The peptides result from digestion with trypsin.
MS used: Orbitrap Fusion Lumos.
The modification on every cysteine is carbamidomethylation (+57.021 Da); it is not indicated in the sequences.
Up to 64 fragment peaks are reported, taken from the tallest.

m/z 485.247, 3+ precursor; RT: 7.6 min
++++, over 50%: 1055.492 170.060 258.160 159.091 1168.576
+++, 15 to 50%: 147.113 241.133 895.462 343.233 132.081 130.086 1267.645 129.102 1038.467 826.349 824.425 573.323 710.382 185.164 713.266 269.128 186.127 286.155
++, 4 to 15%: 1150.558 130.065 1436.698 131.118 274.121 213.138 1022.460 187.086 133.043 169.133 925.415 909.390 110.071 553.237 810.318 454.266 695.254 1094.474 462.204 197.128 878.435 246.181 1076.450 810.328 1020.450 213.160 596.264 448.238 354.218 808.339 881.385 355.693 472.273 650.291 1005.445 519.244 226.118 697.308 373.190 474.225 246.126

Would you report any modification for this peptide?
Modifications to report: none.

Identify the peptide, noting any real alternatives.
WVLCANHTEPVK
Confidence in the match: secure

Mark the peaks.
imm(H) (110.071); y1-H2O+ (129.102); y1-NH3+ (130.086); imm(C(cam)) (133.043); y1+ (147.113); imm(W) (159.091); int PV-CO (169.133); int VL-CO (185.164); int PV (197.128); int VL (213.160); int LC-CO (246.126); y2+ (246.181); a2+ (258.160); int LC (274.121); b2+ (286.155); y3+ (343.233); y6++ (355.693); int VLC (373.190); y8++ (448.238); y4-H2O+ (454.266); y4+ (472.273); y9-H2O++ (519.244); y5+ (573.323); b10-NH3++ (596.264); y6+ (710.382); y7+ (824.425); y8-NH3+ (878.435); y8+ (895.462); y9-NH3+ (1038.467); y9+ (1055.492); b9-NH3+ (1094.474); y10-H2O+ (1150.558); y10+ (1168.576); y11+ (1267.645)